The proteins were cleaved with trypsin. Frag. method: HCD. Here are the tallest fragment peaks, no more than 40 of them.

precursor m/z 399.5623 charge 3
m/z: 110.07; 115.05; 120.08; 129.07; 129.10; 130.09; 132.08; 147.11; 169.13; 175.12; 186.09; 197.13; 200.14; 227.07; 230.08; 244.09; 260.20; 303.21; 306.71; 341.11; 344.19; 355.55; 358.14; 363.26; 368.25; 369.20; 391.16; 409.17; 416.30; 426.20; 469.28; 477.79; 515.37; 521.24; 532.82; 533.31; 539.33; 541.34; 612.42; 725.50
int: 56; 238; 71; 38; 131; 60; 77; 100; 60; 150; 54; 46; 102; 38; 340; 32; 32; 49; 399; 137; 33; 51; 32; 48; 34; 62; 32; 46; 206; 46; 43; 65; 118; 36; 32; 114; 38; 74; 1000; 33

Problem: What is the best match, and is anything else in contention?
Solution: GGQDNIPVLKR (very strong)

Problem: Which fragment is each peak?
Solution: {"115.05": "b2", "169.13": "PV-CO internal", "175.12": "y1", "186.09": "GQ internal", "197.13": "PV internal", "200.14": "y3-NH3²⁺", "230.08": "DN internal", "244.09": "QD internal", "303.21": "y2", "306.71": "y5²⁺", "341.11": "b4-NH3", "358.14": "b4", "363.26": "y6²⁺", "416.30": "y3", "469.28": "y8-NH3²⁺", "477.79": "y8²⁺", "515.37": "y4", "532.82": "y9-H2O²⁺", "533.31": "y9-NH3²⁺", "612.42": "y5", "725.50": "y6"}

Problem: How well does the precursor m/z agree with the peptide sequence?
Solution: Computed m/z 399.5630, giving -1.9 ppm error.

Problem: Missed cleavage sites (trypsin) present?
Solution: Missed cleavage count: 1; located after K10.